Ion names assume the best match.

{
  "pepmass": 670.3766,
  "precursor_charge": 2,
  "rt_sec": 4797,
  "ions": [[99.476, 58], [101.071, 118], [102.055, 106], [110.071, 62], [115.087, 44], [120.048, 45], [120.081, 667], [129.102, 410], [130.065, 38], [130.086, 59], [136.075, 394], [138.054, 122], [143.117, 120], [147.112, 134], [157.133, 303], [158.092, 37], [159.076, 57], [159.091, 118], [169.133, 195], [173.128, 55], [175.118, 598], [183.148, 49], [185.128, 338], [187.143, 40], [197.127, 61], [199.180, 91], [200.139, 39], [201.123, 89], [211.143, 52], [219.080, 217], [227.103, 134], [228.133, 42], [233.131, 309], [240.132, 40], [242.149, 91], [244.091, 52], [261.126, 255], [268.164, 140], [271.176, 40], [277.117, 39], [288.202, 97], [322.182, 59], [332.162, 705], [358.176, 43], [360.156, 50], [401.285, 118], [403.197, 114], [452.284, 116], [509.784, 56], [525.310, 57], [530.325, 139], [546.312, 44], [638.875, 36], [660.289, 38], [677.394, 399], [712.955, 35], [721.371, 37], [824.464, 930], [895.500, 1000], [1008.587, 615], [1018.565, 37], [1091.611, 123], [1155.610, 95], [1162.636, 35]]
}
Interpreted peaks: 102.06 -> imm. E, 120.08 -> imm. F, 157.13 -> a2, 158.09 -> y1-NH3, 175.12 -> y1, 185.13 -> b2, 219.08 -> int AM[+15.9949], 233.13 -> int M[+15.9949]L-CO, 261.13 -> int M[+15.9949]L, 268.16 -> b3-CH4SO, 271.18 -> y2-NH3, 277.12 -> int FE, 288.20 -> y2, 332.16 -> b3, 401.29 -> y3, 403.20 -> int AM[+15.9949]LA, 452.28 -> b5-CH4SO, 530.33 -> y4, 677.39 -> y5, 824.46 -> y6, 895.50 -> y7, 1008.59 -> y8, 1155.61 -> y9
Best match: LAM[+15.9949]LAFFELLR (near certain, 99%)
Modifications: oxidation on M3
Formula: C64H102N14O15S
Calculated mass: 1338.7370 Da
Precursor error: +1.2 ppm
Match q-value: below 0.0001
Protein match: Protein fucoxanthin chlorophyll a/c protein (Lhcf15, B7G8Q1)
Protein's organism: Phaeodactylum tricornutum
Stretches of unproven order: L1-A2

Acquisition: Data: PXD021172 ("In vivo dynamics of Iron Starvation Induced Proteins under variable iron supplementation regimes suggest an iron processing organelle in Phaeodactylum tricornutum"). Organism: Phaeodactylum tricornutum. Recorded for this sample: material: cells. Proteins were proteolysed with trypsin. Instrument | Q Exactive Plus.